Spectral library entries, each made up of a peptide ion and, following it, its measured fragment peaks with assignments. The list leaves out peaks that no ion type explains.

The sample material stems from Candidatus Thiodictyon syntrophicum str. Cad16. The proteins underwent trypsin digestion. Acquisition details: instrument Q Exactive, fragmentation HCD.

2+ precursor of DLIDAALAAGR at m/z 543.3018
175.119 = 83 y1
185.128 = 53 internal-AL
187.071 = 66 internal-DA
201.123 = 817 a2
229.118 = 499 b2
258.109 = 90 internal-DAA
374.214 = 349 y4
487.298 = 323 y5
558.337 = 127 y6
629.373 = 603 y7
744.399 = 999 y8
857.484 = 358 y9
Assignment confidence: 99%